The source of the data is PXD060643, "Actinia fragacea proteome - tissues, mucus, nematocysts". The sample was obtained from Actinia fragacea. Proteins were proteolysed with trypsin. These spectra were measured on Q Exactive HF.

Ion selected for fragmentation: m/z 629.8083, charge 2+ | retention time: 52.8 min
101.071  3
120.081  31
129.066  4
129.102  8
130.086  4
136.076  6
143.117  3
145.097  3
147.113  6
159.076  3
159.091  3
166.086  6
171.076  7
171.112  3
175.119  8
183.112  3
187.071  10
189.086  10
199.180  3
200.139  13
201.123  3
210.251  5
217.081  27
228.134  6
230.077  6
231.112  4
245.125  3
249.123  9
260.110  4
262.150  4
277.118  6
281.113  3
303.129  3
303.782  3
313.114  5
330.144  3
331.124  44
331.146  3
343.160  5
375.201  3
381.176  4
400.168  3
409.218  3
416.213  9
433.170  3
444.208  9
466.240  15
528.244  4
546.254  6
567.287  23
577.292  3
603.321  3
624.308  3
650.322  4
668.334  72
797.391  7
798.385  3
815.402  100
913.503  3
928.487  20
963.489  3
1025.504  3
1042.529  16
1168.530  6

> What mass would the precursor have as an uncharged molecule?
1257.602 Da [(m/z − 1.00728) × 2].

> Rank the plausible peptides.
TDNLFTTGFSR (confident)

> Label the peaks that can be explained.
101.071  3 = ?
120.081  31 = F immonium
129.066  4 = ?
129.102  8 = ?
130.086  4 = ?
136.076  6 = ?
143.117  3 = ?
145.097  3 = ?
147.113  6 = ?
159.076  3 = internal TG
159.091  3 = ?
166.086  6 = ?
171.076  7 = ?
171.112  3 = ?
175.119  8 = y1
183.112  3 = ?
187.071  10 = ?
189.086  10 = a2
199.180  3 = ?
200.139  13 = internal NL-CO
201.123  3 = ?
210.251  5 = ?
217.081  27 = b2
228.134  6 = internal NL
230.077  6 = internal DN
231.112  4 = internal FT-H2O
245.125  3 = y2-NH3
249.123  9 = internal FT
260.110  4 = ?
262.150  4 = y2
277.118  6 = ?
281.113  3 = ?
303.129  3 = a3
303.782  3 = ?
313.114  5 = b3-H2O
330.144  3 = ?
331.124  44 = b3
331.146  3 = ?
343.160  5 = internal DNL
375.201  3 = internal NLF
381.176  4 = ?
400.168  3 = ?
409.218  3 = y3
416.213  9 = a4
433.170  3 = ?
444.208  9 = b4
466.240  15 = y4
528.244  4 = ?
546.254  6 = ?
567.287  23 = y5
577.292  3 = ?
603.321  3 = ?
624.308  3 = ?
650.322  4 = y6-H2O
668.334  72 = y6
797.391  7 = y7-H2O
798.385  3 = ?
815.402  100 = y7
913.503  3 = ?
928.487  20 = y8
963.489  3 = ?
1025.504  3 = y9-NH3
1042.529  16 = y9
1168.530  6 = ?

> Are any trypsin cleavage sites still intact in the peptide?
No missed sites.